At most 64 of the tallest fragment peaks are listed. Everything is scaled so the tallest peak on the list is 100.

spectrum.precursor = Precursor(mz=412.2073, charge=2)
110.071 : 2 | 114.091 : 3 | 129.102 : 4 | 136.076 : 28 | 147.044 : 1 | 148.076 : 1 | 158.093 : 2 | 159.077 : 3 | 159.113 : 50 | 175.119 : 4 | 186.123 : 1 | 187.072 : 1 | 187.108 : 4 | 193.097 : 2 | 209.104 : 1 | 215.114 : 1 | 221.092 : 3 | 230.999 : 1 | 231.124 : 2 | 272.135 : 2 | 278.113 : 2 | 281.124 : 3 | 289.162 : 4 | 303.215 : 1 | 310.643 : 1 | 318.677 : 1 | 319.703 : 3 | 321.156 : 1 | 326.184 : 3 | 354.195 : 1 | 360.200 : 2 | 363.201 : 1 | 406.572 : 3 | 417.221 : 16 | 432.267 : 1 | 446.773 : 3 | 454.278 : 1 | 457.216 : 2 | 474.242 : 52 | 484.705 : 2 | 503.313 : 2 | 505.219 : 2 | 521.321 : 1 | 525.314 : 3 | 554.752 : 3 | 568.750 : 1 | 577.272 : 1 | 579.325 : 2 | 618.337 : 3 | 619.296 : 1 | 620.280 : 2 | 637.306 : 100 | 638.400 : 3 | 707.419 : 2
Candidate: SVYGGAGGR, 0.99
Modifications: none
Formula: C34H54N12O12
Mass error: +2.0 ppm
Matched intensity: 80%
Bond coverage: 6 of 8
Organism: Homo sapiens
Measured neutral mass: 822.400 Da
Order taken from the database: S1-V2
Fragment matches:
136.076 → Imm-Y
158.093 → y1-NH3
159.113 → a2
175.119 → y1
187.108 → b2
193.097 → int YG-CO
215.114 → y2-NH3
221.092 → int YG
272.135 → y3-NH3
278.113 → int YGG
289.162 → y3
310.643 → y7-NH3++
360.200 → y4
417.221 → y5
457.216 → y6-NH3
474.242 → y6
620.280 → y7-NH3
637.306 → y7
Apparently also in the isolation window: GELAKHAV, charge 2, m/z 412.74; its peaks: b2 187.072, y3 326.184, y4 454.278, y5 525.314, y6 638.400

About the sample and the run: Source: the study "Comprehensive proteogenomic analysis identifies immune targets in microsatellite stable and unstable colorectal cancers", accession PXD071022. Organism: Homo sapiens. The sample: material: primary tumor tissue (colon); clinical group: colorectal adenocarcinoma; extract: HLA class I peptides (W6/32 immunoprecipitation). Was there a digestion step? No, the peptides were measured without protease treatment. Mass spectrometer used: Orbitrap Ascend.